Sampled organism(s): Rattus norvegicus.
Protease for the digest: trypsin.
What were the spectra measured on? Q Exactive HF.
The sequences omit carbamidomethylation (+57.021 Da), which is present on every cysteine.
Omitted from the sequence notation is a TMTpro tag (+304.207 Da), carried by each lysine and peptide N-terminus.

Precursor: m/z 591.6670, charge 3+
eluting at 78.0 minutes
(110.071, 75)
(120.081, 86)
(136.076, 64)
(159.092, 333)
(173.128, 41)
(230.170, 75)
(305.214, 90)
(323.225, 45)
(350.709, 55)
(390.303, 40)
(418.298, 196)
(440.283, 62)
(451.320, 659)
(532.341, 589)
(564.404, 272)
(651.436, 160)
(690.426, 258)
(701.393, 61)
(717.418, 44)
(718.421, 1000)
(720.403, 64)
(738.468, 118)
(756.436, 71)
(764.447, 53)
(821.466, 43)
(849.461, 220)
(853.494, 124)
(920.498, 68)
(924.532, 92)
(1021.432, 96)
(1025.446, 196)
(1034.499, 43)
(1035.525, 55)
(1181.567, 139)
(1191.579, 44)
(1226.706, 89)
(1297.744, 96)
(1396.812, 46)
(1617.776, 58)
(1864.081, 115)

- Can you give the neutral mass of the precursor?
  1771.979 Da, i.e. (m/z − 1.00728) × 3.

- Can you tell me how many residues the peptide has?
  Peptide length = 10 residues.

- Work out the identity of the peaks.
  451.320 y1 +K, 564.404 y2 +L, 651.436 y3 +S, 738.468 y4 +S, 853.494 y5 +D, 924.532 y6 +A, 418.298 b1 +I, 532.341 b2 +N, 718.421 b3 +W, 849.461 b4 +M, 920.498 b5 +A, 1035.525 b6 +D, 701.393 b3-NH3, 1191.579 b8-H2O, 390.303 a1, 690.426 a3, 821.466 a4, 159.092 imm W, 305.214 tag ion

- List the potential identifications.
  #1 INWMADSSLK (prob. 99%)

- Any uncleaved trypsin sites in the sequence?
  No.